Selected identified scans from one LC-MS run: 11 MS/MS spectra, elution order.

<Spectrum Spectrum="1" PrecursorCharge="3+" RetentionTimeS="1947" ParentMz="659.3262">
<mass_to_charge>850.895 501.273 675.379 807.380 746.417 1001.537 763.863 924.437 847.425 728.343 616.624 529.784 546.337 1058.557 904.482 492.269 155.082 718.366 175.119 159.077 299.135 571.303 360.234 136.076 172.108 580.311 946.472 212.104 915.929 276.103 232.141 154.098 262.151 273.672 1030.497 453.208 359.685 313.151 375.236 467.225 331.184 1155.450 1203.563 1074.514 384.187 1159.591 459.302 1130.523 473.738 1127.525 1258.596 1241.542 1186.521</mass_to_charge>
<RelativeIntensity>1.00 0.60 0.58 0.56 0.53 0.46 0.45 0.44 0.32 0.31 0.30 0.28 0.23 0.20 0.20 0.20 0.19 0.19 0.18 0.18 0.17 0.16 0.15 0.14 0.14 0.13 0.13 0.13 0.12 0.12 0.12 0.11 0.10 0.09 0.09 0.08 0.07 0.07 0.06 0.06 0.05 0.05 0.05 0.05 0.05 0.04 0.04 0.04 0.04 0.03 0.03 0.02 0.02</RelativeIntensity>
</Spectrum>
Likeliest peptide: KPGQSFQEQVEHYRDK
Match confidence: highly likely, 90%
Other candidates: none close
Monoisotopic mass: 1974.9548 Da
Intensity explained: 16%
Neutral mass: 1974.957 Da
Peak annotations: imm(Y) (136.076), y5^2+ (359.685), y7^2+ (473.738), y15^3+ (616.624), y5 (718.366), y15-NH3^2+ (915.929), y15^2+ (924.437), y7 (946.472), b9 (1030.497), y8 (1074.514), y9 (1203.563), b11 (1258.596)
Likely interfering peptide: SATGPGTAGGSVISR (2+, m/z 659.34): b2 (159.077), y1 (175.119), y2 (262.151), y3 (375.236), y7 (675.379), y8 (746.417), y10 (904.482), y11 (1001.537), y12 (1058.557)

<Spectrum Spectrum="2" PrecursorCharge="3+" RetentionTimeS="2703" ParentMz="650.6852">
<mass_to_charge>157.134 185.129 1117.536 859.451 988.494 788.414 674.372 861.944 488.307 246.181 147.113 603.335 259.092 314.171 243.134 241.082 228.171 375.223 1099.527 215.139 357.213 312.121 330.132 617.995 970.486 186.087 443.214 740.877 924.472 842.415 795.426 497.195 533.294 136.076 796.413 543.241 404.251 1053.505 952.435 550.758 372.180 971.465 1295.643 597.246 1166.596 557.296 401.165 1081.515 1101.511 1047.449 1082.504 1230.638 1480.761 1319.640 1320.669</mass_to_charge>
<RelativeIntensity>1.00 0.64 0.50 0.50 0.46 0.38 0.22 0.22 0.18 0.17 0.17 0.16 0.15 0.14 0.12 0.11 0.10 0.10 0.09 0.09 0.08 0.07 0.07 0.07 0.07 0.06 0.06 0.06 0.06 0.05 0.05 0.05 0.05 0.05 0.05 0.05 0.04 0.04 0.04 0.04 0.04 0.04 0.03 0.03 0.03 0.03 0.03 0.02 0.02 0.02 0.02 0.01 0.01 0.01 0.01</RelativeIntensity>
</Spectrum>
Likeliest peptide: VKLEGKELEEYVEKEK
Match confidence: highly likely, 90%
Other candidates: none close
Monoisotopic mass: 1949.0357 Da
Intensity explained: 13%
Neutral mass: 1949.034 Da
Peak annotations: imm(Y) (136.076), y1 (147.113), b2 (228.171), y3 (404.251), y4 (533.294), y12^2+ (740.877), y6 (795.426), y14^2+ (861.944), y7 (924.472), y8 (1053.505), y9 (1166.596), y10 (1295.643), y12 (1480.761)

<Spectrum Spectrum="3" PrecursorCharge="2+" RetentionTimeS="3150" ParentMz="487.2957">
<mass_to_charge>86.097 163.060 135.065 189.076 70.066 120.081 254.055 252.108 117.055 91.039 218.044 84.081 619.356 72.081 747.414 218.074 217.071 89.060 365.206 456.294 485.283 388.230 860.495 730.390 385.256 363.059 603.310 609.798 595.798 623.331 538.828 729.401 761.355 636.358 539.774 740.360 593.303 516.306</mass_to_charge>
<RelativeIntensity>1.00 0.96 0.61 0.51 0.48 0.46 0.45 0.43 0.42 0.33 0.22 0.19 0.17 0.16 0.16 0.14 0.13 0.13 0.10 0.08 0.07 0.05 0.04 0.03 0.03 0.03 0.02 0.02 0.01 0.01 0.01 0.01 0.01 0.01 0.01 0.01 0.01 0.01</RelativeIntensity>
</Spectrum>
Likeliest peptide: ILQYALPR
Match confidence: almost certain, 99%
Other candidates: none close
Monoisotopic mass: 972.5757 Da
Intensity explained: 26%
Neutral mass: 972.577 Da
Peak annotations: imm(P) (70.066), imm(L/I) (86.097), y3 (385.256), y4 (456.294), y5 (619.356), y6-NH3 (730.390), y6 (747.414), y7 (860.495)

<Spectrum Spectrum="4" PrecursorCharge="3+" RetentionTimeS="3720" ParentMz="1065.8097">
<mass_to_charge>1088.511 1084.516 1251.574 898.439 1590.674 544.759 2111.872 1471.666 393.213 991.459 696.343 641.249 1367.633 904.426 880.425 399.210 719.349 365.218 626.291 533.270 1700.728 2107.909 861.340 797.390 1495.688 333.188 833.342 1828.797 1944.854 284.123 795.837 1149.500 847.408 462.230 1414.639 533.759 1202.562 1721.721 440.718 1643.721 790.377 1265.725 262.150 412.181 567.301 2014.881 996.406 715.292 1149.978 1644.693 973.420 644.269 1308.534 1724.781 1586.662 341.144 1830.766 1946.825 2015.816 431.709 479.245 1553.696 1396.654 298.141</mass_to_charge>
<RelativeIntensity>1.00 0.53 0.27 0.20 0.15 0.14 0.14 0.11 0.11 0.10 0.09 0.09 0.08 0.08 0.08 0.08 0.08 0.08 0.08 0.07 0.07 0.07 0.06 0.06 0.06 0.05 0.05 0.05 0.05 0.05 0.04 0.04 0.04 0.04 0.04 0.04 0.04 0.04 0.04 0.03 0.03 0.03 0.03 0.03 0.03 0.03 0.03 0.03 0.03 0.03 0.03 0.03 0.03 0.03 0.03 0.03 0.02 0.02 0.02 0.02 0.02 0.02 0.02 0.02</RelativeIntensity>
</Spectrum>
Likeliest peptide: GRGGAPAETTWPGEGAGGDGYYPSGGAWAEASR
Match confidence: almost certain, 99%
Other candidates: none close
Monoisotopic mass: 3194.4078 Da
Intensity explained: 76%
Neutral mass: 3194.407 Da
Peak annotations: y2 (262.150), int. PGE (284.123), int. PAE (298.141), y3 (333.188), int. PGEG (341.144), b5 (399.210), int. PGEGA (412.181), b10-H2O^2+ (440.718), y4 (462.230), y5 (533.270), b11-H2O^2+ (533.759), y11^2+ (544.759), b7 (567.301), y12^2+ (626.291), b8 (696.343), y6 (719.349), y7 (790.377), b9 (797.390), y8 (847.408), b10-H2O (880.425), b10 (898.439), y9 (904.426), y10 (991.459), b11 (1084.516), y11 (1088.511), y23^2+ (1149.500), y12 (1251.574), b14 (1367.633), y13 (1414.639), y14 (1471.666), b16 (1495.688), y16 (1643.721), y17 (1700.728), y19 (1828.797), b21 (1944.854), b22 (2107.909)

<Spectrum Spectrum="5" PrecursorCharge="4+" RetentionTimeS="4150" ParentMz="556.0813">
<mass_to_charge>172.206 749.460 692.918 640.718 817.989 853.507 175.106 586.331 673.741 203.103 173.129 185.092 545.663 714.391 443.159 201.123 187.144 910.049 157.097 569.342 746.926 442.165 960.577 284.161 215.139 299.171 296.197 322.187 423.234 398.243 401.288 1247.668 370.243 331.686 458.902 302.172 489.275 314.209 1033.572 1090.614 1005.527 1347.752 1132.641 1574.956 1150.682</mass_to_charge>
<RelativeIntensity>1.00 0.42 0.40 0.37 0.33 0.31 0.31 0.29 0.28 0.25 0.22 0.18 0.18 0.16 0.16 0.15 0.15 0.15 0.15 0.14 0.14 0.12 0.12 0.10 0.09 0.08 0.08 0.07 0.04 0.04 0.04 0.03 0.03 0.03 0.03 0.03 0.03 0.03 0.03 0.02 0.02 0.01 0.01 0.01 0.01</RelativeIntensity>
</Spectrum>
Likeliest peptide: TTVTLAHLLAAREDLSKIIR
Match confidence: highly likely, 90%
Other candidates: none close
Monoisotopic mass: 2220.2954 Da
Intensity explained: 65%
Neutral mass: 2220.296 Da
Peak annotations: int. TV-CO (173.129), a2 (175.106), b2-H2O (185.092), int. TL-CO (187.144), int. TV (201.123), b2 (203.103), int. TL (215.139), b3-H2O (284.161), int. VTL-H2O (296.197), b3 (302.172), int. VTL (314.209), int. LAH (322.187), y3 (401.288), int. TLAH (423.234), y14^3+ (545.663), y15^3+ (569.342), y17^3+ (640.718), y18^3+ (673.741), y12^2+ (692.918), y13^2+ (749.460), y14^2+ (817.989), y15^2+ (853.507), y16^2+ (910.049), y17^2+ (960.577)

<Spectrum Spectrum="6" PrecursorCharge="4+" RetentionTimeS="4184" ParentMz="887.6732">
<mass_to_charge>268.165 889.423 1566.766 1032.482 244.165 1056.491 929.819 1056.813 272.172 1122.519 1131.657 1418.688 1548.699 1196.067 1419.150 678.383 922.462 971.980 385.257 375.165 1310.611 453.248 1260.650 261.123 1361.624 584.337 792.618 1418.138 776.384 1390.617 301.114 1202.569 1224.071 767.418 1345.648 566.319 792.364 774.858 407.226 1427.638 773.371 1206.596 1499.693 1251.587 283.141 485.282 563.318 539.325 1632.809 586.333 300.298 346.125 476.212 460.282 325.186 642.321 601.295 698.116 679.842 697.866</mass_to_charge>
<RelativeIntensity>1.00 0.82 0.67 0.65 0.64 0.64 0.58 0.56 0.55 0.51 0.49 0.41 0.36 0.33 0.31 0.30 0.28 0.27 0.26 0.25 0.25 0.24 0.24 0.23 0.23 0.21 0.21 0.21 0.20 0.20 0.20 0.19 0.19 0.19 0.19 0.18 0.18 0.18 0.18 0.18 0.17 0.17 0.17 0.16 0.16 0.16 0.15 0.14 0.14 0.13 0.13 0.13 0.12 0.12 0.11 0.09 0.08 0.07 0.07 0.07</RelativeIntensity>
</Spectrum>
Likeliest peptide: GQPVAPYNTTQFLMDDHDQEEPDLKTGLYPK
Match confidence: highly likely, 90%
Other candidates: none close
Monoisotopic mass: 3546.6613 Da
Intensity explained: 38%
Neutral mass: 3546.664 Da
Peak annotations: y2 (244.165), int. PVA (268.165), b3 (283.141), int. QPV (325.186), int. PYN (375.165), y3 (407.226), b5 (453.248), y8^2+ (460.282), int. PYNT (476.212), y10^2+ (566.319), int. PVAPYN (642.321), y6 (678.383), y26^3+ (1032.482), y19^2+ (1122.519), y10 (1131.657), y20^2+ (1196.067), y21-NH3^2+ (1251.587), y22^2+ (1310.611), y24^2+ (1418.138), y25^2+ (1499.693), y14 (1632.809)

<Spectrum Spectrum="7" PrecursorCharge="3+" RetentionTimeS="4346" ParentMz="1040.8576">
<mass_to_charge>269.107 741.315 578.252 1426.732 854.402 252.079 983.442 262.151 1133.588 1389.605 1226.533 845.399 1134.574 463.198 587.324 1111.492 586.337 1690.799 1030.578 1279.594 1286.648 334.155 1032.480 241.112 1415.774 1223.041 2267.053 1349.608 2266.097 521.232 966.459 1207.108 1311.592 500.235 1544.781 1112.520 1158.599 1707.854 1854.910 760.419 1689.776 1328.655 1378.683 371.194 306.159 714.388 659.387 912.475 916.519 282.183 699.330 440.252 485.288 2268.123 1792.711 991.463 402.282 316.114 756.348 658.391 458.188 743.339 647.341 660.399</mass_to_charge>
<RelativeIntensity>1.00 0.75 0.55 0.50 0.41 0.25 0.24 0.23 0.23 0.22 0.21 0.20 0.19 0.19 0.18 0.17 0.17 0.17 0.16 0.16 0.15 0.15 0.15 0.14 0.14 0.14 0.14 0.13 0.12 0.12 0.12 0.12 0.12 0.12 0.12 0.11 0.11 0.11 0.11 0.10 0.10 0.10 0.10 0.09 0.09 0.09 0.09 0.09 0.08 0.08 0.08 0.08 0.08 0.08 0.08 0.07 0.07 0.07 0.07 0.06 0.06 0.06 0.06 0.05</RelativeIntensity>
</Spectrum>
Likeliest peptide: MHPALSAFPSNIFYEGSLQNGVTAADRVK
Match confidence: highly likely, 90%
Other candidates: none close
Monoisotopic mass: 3119.5499 Da
Intensity explained: 30%
Neutral mass: 3119.551 Da
Peak annotations: a2 (241.112), b2 (269.107), int. PAL (282.183), int. HPA (306.159), y3 (402.282), int. PALSA (440.252), y6 (659.387), y7 (760.419), y9 (916.519), y10 (1030.578), y21^2+ (1133.588), y22^2+ (1207.108), y14 (1415.774), y27^2+ (1426.732), y15 (1544.781), y16 (1707.854), y17 (1854.910)

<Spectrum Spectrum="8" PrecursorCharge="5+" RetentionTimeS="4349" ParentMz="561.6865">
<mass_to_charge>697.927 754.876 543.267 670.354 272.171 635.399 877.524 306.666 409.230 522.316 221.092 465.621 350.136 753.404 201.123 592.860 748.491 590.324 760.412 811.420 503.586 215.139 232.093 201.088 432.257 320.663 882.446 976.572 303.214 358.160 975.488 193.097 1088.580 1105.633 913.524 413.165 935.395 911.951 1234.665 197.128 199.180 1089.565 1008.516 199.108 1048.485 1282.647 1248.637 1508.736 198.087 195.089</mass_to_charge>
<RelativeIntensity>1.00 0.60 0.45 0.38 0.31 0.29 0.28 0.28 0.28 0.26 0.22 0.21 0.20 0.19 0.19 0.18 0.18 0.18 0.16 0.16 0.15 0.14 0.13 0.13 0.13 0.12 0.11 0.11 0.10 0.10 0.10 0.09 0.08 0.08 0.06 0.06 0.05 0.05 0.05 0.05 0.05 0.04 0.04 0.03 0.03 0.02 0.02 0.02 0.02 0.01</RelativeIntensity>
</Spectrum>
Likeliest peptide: AREWPLETAELPEGHLEDWLEKR
Match confidence: almost certain, 99%
Other candidates: none close
Monoisotopic mass: 2803.3929 Da
Intensity explained: 29%
Neutral mass: 2803.396 Da
Peak annotations: y2 (303.214), b5^2+ (320.663), int. LED (358.160), y3 (432.257), y12^3+ (503.586), b4 (543.267), b6 (753.404), y12^2+ (754.876), y13^2+ (811.420), b7 (882.446), y7 (975.488), y8 (1088.580), y10 (1282.647), y12 (1508.736)

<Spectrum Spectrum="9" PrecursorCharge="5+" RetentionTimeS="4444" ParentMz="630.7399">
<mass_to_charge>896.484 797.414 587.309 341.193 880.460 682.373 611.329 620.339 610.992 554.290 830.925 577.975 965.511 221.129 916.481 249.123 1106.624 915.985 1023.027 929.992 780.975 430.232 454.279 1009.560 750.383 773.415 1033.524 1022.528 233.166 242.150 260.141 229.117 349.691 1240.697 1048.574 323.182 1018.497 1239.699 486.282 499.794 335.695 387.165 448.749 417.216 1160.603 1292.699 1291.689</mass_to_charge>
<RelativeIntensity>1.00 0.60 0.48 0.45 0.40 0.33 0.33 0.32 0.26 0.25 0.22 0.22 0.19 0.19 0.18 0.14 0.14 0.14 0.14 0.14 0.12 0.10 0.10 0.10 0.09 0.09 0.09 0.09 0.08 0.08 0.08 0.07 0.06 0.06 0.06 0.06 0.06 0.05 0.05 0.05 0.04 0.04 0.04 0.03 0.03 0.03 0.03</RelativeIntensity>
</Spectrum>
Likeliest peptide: RVFGTHTTQKELFDVVANPLVDDLIHGK
Match confidence: highly likely, 90%
Other candidates: none close
Monoisotopic mass: 3148.6669 Da
Intensity explained: 66%
Neutral mass: 3148.663 Da
Peak annotations: int. DL (229.117), y3-H2O (323.182), y3 (341.193), b6^2+ (349.691), y8^2+ (448.749), y4 (454.279), b14^3+ (554.290), b15^3+ (587.309), b16^3+ (620.339), b13^2+ (773.415), y7 (797.414), b14^2+ (830.925), b15^2+ (880.460), y8 (896.484), y25^3+ (916.481), b16^2+ (929.992), b17^2+ (965.511), y9 (1009.560), b18^2+ (1022.528), b18^2+ isotope (1023.027), y10 (1106.624), y12 (1291.689), y12 isotope (1292.699)

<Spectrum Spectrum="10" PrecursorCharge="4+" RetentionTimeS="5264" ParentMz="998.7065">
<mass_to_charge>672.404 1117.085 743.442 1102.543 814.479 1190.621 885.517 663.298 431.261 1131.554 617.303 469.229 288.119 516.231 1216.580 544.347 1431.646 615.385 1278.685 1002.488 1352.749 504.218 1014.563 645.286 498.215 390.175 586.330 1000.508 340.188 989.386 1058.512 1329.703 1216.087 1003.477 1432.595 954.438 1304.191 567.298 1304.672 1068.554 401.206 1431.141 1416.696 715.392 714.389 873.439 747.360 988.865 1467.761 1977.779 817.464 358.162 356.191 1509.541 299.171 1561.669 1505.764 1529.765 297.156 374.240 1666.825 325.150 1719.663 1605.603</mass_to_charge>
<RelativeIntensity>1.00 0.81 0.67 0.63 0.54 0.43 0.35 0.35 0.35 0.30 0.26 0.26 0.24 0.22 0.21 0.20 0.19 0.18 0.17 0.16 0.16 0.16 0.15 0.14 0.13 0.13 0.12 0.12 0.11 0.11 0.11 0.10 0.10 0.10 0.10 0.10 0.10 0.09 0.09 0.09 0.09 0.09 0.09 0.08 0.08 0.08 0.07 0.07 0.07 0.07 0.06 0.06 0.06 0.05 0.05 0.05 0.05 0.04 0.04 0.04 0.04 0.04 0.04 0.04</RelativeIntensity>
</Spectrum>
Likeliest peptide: SAELDFPLEEPDSMGGDSGSMDEKDPLGAEAAAGALGQVK
Match confidence: highly likely, 90%
Other candidates: none close
Monoisotopic mass: 3990.7987 Da
Intensity explained: 57%
Neutral mass: 3990.797 Da
Peak annotations: b3 (288.119), int. LGQ (299.171), int. PLE (340.188), int. ELD (358.162), y3 (374.240), b4 (401.206), y4 (431.261), int. PLEE (469.229), b5-H2O (498.215), b5 (516.231), y5 (544.347), y6 (615.385), b6-H2O (645.286), b6 (663.298), y7 (672.404), y8 (743.442), y9 (814.479), b8 (873.439), y10 (885.517), y30^3+ (954.438), b9 (1002.488), y11 (1014.563), y12-NH3 (1068.554), y26^2+ (1216.087), y26^2+ isotope (1216.580), y15 (1352.749), y30^2+ (1431.141), y30^2+ isotope (1431.646), y16 (1467.761), b14 (1561.669)
Likely interfering peptide: NFQNIFPPSATLHLSNIPPSVTMDDLK (3+, m/z 999.51): b3 (390.175), b4 (504.218), b5 (617.303), y10 (1102.543), y13 (1416.696)

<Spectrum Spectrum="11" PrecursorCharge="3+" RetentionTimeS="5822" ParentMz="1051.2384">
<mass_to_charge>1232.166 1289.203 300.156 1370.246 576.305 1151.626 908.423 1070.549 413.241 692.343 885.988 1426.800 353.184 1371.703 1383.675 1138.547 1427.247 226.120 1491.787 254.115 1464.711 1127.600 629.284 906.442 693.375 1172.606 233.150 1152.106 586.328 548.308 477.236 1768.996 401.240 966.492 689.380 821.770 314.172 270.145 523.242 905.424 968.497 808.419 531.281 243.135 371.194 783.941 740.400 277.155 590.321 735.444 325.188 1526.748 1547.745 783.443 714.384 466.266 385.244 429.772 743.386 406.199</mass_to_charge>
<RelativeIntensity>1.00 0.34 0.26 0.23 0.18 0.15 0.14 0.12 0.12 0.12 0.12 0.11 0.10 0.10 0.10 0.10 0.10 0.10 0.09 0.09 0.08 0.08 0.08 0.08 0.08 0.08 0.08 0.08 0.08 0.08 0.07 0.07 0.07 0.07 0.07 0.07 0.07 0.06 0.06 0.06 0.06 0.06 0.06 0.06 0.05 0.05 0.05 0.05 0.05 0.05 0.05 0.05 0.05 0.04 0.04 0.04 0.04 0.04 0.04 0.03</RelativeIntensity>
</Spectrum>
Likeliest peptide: VAELYLPLLSLARDTLPQLHGFAEGSGQR
Match confidence: highly likely, 90%
Other candidates: none close
Monoisotopic mass: 3150.6826 Da
Intensity explained: 50%
Neutral mass: 3150.693 Da
Peak annotations: int. PQ (226.120), int. EL (243.135), int. LY (277.155), b3 (300.156), int. AEL (314.172), a4 (385.244), int. ELY (406.199), b4 (413.241), int. AELY (477.236), y10^2+ (523.242), a5 (548.308), b5 (576.305), b6 (689.380), y13^2+ (692.343), y9 (908.423), y20^2+ (1070.549), y23^2+ (1232.166), y25^2+ (1370.246), y13 (1383.675), y26^2+ (1426.800), b16 (1768.996)

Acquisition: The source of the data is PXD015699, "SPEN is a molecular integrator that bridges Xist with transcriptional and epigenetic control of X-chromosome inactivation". Organism(s): Mus musculus. Sample conditions: material: nuclear extract; extract: GFP-trap immunoprecipitate. Proteins were digested with trypsin. Instrument: Q Exactive HF-X (fragmentation by HCD).